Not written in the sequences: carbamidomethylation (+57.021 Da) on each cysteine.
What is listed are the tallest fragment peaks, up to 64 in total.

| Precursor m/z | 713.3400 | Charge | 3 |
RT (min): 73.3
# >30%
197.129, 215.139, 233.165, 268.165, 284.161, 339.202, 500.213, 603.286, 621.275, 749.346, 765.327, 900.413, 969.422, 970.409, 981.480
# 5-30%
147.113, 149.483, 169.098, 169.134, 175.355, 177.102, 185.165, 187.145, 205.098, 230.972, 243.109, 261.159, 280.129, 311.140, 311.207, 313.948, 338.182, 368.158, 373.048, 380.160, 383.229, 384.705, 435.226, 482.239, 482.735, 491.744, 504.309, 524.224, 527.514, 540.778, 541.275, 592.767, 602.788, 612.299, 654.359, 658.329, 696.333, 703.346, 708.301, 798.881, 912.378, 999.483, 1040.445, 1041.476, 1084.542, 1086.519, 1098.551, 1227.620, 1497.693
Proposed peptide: APVAPAFGGGSSVAGFGSPGSHSH [very strong, 99%]
Mods: none
Calculated monoisotopic mass: 2136.9977 Da
Explained intensity: 48%
From protein: Nucleoporin NUP42 (NUP42, O15504)
Protein positions: 330-353
Residues whose order the peaks leave open: A1-P2, P5-F7, G8-S12, G20-S21, S23-H24
Annotation: 169.098 = b(2) | 169.134 = PV-CO internal | 177.102 = FG-CO internal | 197.129 = PV internal | 205.098 = FG internal | 243.109 = y(2) | 268.165 = b(3) | 311.140 = y(6)++ | 311.207 = a(4) | 339.202 = b(4) | 380.160 = y(3) | 524.224 = y(5) | 621.275 = y(6) | 654.359 = b(7) | 708.301 = y(7) | 765.327 = y(8) | 900.413 = y(20)++ | 912.378 = y(9) | 969.422 = y(10) | 981.480 = b(12)-H2O | 999.483 = b(12) | 1040.445 = y(11) | 1098.551 = b(13)

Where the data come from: The specimen is from Homo sapiens. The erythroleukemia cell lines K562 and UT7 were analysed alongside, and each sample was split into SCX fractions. Sample conditions: material: cord blood-derived erythroid cells; fraction: SCX fraction 4; method: Q Exactive, label-free. MS2 fragmentation method: HCD.